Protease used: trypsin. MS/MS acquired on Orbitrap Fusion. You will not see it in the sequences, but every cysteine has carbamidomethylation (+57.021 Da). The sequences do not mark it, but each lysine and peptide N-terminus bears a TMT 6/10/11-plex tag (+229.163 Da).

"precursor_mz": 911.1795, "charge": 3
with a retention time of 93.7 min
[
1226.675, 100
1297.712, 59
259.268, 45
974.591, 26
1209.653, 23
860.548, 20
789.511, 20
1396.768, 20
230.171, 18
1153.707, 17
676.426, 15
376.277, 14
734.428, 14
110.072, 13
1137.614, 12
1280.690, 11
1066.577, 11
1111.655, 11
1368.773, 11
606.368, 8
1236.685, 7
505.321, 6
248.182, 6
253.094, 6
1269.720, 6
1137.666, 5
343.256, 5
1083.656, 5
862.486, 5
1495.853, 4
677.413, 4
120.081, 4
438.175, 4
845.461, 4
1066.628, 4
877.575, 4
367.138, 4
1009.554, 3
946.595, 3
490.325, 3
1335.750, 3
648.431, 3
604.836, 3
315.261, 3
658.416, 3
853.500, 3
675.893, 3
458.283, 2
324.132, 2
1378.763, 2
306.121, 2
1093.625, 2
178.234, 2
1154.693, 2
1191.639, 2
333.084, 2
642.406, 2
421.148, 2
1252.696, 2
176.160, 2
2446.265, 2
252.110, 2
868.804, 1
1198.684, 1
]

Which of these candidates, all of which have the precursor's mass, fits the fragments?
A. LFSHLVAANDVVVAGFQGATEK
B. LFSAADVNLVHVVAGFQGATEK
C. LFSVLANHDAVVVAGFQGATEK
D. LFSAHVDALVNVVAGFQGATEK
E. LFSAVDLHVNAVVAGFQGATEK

LFSVLANHDAVVVAGFQGATEK, candidate C. Ion matches (b and y): 16 for A, 15 for B, 20 for C, 15 for D and 15 for E.

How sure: 99%
Ions assigned: b9 = 1226.675 | b10 = 1297.712 | b7 = 974.591 | b9-NH3 = 1209.653 | b6 = 860.548 | b5 = 789.511 | whole tag = 230.171 | b4 = 676.426 | y1 = 376.277 | y5 = 734.428 | immonium H = 110.072 | y9 = 1137.614 | b10-NH3 = 1280.690 | y8 = 1066.577 | b8 = 1111.655 | y3 = 606.368 | y10 = 1236.685 | y2 = 505.321 | int(HD) = 253.094 | a10 = 1269.720 | b1 = 343.256 | a8 = 1083.656 | y6 = 862.486 | b12 = 1495.853 | immonium F = 120.081 | int(ANHD) = 438.175 | y6-NH3 = 845.461 | int(NHD) = 367.138 | y7 = 1009.554 | a7 = 946.595 | b2 = 490.325 | y11 = 1335.750 | a4 = 648.431 | b9-H2O²⁺ = 604.836 | a1 = 315.261 | b4-H2O = 658.416 | int(HDA) = 324.132 | b11-H2O = 1378.763 | int(NH) = 252.110 | a9 = 1198.684